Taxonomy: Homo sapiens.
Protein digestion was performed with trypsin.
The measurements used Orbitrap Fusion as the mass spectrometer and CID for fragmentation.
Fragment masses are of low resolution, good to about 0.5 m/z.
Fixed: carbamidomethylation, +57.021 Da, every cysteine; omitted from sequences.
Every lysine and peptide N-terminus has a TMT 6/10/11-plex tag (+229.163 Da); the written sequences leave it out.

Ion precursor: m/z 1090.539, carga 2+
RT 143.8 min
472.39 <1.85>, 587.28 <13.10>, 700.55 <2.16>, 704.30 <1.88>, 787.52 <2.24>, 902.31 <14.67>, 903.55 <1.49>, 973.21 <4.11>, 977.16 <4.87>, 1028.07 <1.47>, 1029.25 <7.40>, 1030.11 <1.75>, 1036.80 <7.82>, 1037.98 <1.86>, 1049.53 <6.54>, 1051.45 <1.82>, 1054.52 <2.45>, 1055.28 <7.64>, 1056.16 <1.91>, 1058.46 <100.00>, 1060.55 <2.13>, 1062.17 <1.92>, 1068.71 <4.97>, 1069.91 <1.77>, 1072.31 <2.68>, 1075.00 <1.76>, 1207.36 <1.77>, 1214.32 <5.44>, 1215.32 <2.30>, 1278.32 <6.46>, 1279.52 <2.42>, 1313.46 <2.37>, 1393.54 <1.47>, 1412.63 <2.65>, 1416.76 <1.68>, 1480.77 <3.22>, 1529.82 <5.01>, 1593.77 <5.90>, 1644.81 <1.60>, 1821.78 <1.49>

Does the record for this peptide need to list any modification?
Yes, oxidation on M15.

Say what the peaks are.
{"587.28": "b3", "700.55": "b4", "787.52": "b5", "902.31": "b6", "973.21": "b7", "1313.46": "b10", "1412.63": "b11", "1480.77": "y13", "1593.77": "y14", "1644.81": "b13"}

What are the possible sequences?
ELDLSDANPEVTMTM[Oxidation]LR (85%); ELDLSDANPEVTM[Oxidation]TMLR (15%)

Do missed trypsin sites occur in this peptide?
No, none.

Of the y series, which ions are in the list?
y13 and y14.

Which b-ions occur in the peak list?
b3, b4, b5, b6, b7, b10, b11 and b13.

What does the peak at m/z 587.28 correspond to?
What appears at m/z 587.28 is b3, namely the first 3 residues (ELD), charge 1+.